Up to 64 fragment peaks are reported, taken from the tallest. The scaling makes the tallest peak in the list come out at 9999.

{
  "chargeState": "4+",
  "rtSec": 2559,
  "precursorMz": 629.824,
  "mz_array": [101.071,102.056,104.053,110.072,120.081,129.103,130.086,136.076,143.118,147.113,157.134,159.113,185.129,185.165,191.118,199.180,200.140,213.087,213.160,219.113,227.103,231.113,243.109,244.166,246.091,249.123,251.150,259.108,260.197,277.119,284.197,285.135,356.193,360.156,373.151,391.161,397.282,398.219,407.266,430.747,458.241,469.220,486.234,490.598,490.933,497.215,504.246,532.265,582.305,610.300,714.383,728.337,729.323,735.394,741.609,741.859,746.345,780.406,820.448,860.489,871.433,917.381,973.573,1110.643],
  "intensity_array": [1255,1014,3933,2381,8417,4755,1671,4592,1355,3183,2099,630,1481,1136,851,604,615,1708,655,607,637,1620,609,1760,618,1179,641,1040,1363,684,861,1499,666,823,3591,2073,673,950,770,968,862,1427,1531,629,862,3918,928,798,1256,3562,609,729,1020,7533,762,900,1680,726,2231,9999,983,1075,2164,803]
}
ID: EFNLQNMGLPDFHIPENLFLK
How sure: almost certain
Other candidates: -
PTMs: none
Chemical formula: C117H174N28O32S
Matched intensity: 75%
Neutral mass: 2515.267 Da
Residues the ladder does not order: E1-F2, Q5-N6, G8-L9, P10-H13, P15-L18
Annotated peaks: 860.489: y7 | 120.081: imm(F) | 735.394: y12 2+ | 129.103: y1-H2O | 104.053: imm(M) | 497.215: internal PDFH | 373.151: b3-H2O | 610.300: internal PDFHI | 147.113: y1 | 110.072: imm(H) | 820.448: y14 2+ | 973.573: y8 | 391.161: b3 | 213.087: internal PD | 746.345: b6 | 130.086: y1-NH3 | 486.234: b4-H2O | 285.135: internal FH | 260.197: y2 | 101.071: imm(Q) | 249.123: a2 | 917.381: b8-NH3 | 259.108: b2-H2O | 729.323: b6-NH3 | 102.056: a1 | 430.747: y7 2+ | 398.219: internal FHI | 504.246: b4 | 490.933: y12 3+ 13C | 360.156: internal PDF | 407.266: y3 | 728.337: b6-H2O | 277.119: b2 | 356.193: internal NLQ | 251.150: internal HI | 227.103: internal PE | 490.598: y12 3+ | 246.091: internal NM | 243.109: internal QN | 714.383: internal PENLFL

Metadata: Species of origin: Homo sapiens. Experimental condition: material: blood plasma; clinical group: obesity; extract: undepleted plasma digest. The peptides result from digestion with trypsin. Fragmentation mode: HCD.